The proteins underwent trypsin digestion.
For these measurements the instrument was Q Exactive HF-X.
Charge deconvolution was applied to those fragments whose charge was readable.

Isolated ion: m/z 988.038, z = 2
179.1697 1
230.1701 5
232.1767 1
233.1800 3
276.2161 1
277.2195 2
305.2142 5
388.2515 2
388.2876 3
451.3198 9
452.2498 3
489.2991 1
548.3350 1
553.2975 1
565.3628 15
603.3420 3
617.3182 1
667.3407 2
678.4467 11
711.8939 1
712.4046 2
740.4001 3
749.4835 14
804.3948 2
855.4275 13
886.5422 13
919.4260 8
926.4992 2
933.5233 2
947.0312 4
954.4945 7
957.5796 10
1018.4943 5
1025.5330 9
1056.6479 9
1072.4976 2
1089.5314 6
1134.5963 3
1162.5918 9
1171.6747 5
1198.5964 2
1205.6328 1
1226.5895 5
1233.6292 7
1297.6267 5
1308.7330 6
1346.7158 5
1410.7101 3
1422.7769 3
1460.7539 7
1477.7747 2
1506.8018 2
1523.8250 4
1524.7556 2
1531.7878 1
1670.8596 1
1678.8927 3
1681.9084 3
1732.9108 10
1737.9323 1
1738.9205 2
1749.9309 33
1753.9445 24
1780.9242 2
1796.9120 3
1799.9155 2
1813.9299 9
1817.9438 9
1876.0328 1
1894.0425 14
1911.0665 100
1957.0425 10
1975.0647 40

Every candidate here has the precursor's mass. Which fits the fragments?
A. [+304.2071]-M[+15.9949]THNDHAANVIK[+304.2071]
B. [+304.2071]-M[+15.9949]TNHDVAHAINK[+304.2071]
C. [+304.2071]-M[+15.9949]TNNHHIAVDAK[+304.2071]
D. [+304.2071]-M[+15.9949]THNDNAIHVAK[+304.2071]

[+304.2071]-M[+15.9949]TNHDVAHAINK[+304.2071], choice B.

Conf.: secure, 99%
Explained peaks:
451.32  y1
565.36  y2
678.45  y3
749.48  y4
886.54  y5
957.58  y6
1056.65  y7
1171.67  y8
1308.73  y9
1422.78  y10
711.89  y10^2
1523.83  y11
452.25  b1
553.30  b2
667.34  b3
804.39  b4
919.43  b5
1018.49  b6
1089.53  b7
1226.59  b8
1297.63  b9
1410.71  b10
1524.76  b11
548.34  y2-NH3
1506.80  y11-NH3
489.30  b2-CH4SO
603.34  b3-CH4SO
740.40  b4-CH4SO
855.43  b5-CH4SO
954.49  b6-CH4SO
1025.53  b7-CH4SO
1072.50  b7-NH3
1162.59  b8-CH4SO
1233.63  b9-CH4SO
1346.72  b10-CH4SO
1460.75  b11-CH4SO
1198.60  a8
1975.06  precursor
305.21  cleaved tag